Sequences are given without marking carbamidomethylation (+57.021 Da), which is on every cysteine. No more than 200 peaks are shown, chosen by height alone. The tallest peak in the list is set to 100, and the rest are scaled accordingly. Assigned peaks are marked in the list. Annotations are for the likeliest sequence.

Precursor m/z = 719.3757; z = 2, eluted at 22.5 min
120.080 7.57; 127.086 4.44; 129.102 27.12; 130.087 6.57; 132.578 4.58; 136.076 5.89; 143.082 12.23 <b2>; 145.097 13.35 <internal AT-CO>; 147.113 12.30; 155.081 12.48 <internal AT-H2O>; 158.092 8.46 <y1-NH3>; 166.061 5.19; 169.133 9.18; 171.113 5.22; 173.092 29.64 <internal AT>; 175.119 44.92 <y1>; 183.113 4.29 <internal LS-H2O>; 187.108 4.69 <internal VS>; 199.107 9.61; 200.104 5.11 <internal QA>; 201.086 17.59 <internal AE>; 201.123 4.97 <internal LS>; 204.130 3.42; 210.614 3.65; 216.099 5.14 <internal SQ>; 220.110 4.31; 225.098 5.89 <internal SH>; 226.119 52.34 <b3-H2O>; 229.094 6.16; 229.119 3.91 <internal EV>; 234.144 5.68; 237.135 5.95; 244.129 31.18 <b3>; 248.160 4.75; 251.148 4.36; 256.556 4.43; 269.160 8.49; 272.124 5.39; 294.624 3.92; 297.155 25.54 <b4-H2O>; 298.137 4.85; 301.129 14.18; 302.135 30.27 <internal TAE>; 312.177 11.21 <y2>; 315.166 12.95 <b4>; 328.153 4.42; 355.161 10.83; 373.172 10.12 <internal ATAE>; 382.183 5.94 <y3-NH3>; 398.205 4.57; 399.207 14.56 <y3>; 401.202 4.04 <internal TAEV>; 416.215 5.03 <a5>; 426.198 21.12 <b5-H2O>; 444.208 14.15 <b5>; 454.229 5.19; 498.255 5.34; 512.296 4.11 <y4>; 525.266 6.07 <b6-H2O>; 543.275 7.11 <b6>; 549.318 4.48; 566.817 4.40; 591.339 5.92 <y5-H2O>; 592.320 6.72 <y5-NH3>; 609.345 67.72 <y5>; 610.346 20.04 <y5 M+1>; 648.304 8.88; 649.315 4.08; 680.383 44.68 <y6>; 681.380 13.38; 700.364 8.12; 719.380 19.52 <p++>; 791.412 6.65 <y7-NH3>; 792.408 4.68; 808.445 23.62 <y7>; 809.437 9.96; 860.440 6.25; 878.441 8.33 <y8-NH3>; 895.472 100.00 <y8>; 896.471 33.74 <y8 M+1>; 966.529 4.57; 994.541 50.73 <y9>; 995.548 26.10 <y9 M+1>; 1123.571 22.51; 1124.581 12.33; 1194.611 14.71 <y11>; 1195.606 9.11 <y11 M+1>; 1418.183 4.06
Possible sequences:
- AATAEVSQAPLSHR (99%)
Elemental formula: C60H100N20O21; Theoretical neutral mass: 1436.7372 Da; Matched intensity: 73%; Species: Proteus mirabilis; Observed mass: 1436.737 Da; Termini: one end was not made by the enzyme; Order not shown by the fragments: none

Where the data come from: Species in the dataset: Candida albicans and Proteus mirabilis HI4320. The sample: strain: HI4320; medium: KBM cell culture medium; treatment: none (unconditioned medium); time: 5 h. Digested with trypsin. Analysis was carried out on Q Exactive HF.